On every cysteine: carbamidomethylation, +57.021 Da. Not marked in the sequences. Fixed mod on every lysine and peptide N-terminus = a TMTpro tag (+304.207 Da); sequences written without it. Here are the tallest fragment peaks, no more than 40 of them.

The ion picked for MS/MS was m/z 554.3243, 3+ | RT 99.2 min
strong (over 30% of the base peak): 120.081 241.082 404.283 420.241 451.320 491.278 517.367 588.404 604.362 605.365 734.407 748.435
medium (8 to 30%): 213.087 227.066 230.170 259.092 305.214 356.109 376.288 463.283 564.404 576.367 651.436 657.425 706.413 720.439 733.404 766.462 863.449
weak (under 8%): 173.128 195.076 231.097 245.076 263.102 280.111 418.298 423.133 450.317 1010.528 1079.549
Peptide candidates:
  VIACFDSLK (0.99)
Chemical formula: C63[13C]14H127N13[15N]4O20S
Backbone bonds with an ion: 8 of 8
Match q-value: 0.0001
Precursor neutral mass: 1659.951 Da
Annotation:
* 451.320 = y1
* 588.404 = b3
* 517.367 = b2
* 404.283 = b1
* 120.081 = imm(F)
* 748.435 = b4
* 564.404 = y2
* 651.436 = y3
* 305.214 = whole tag
* 376.288 = a1
* 766.462 = y4
* 720.439 = a4
* 423.133 = internal CFD
* 1079.549 = b7-H2O
* 263.102 = internal FD
* 1010.528 = b6

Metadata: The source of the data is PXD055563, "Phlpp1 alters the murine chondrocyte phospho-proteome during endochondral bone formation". The sample derives from Mus musculus. Sample conditions: material: chondrocytes; extract: total protein (unenriched); fraction: 04. Digestion of the proteins employed trypsin. These spectra were measured on Orbitrap Fusion Lumos.